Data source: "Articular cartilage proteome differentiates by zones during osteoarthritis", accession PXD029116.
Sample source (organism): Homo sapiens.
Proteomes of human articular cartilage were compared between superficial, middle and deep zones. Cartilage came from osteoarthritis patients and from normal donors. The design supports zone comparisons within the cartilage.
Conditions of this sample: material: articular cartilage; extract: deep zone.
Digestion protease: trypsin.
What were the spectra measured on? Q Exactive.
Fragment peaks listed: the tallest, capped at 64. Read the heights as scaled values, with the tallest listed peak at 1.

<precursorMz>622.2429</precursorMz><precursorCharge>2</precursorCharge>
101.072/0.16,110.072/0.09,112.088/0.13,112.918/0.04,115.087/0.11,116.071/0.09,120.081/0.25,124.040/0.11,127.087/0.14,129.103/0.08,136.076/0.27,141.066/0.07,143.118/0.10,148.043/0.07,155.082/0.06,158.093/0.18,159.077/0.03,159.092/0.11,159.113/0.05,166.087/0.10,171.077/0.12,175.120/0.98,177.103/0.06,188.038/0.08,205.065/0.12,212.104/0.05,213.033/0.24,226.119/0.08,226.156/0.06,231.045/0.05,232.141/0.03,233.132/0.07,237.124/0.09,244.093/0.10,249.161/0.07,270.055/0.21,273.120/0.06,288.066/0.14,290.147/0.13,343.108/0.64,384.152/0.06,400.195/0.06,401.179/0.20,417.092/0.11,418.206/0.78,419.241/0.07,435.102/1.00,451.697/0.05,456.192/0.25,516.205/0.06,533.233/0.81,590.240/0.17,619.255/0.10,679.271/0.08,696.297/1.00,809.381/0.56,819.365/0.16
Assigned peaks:
ion	m/z
immonium Q	101.072
immonium R-NH3	112.088
immonium Y	136.076
y1-NH3	158.093
y1	175.120
int(GM[Oxidation])	205.065
b2-H2O	213.033
b2	231.045
int(DQ)	244.093
b3-H2O	270.055
y2-NH3	273.120
b3	288.066
y2	290.147
y3-H2O	400.195
y3-NH3	401.179
b4-H2O	417.092
y3	418.206
b4	435.102
y4-NH3	516.205
y4	533.233
prec-CH4SO++	590.240
y5-NH3	679.271
y5	696.297
y6	809.381
Best match: C[Pyro-carbamidomethyl]SGM[Oxidation]LYDQDR (0.75)